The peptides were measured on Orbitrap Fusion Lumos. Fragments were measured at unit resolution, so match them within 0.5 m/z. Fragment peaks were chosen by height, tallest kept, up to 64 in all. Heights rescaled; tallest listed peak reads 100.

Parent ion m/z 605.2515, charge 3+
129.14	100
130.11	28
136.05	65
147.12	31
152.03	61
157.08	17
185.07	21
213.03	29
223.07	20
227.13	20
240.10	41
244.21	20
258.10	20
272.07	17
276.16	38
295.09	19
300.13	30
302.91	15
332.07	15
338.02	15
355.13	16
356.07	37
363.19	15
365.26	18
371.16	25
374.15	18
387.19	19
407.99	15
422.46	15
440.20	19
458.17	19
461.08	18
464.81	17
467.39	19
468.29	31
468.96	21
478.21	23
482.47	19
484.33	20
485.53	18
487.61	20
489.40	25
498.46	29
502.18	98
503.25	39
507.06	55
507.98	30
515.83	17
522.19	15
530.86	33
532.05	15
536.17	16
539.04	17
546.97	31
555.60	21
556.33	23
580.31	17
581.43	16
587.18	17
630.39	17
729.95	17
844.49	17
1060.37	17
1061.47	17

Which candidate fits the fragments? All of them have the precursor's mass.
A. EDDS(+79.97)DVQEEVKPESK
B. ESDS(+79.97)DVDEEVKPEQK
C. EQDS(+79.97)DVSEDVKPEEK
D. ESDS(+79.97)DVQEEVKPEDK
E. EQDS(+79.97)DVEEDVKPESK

C; EQDS(+79.97)DVSEDVKPEEK.

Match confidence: 95%
Annotated peaks:
m/z 147.12: y1
m/z 276.16: y2
m/z 502.18: y4
m/z 630.39: y5
m/z 365.26: y6(2+)
m/z 844.49: y7
m/z 487.61: y8(2+)
m/z 1060.37: y9
m/z 530.86: y9(2+)
m/z 580.31: y10(2+)
m/z 258.10: b2
m/z 129.14: y1-18
m/z 484.33: y4-18
m/z 729.95: y13-98(2+)
m/z 240.10: b2-18
m/z 355.13: b3-18
m/z 356.07: b3-17
m/z 387.19: y3-18 or y10(3+)
m/z 503.25: y4 iso1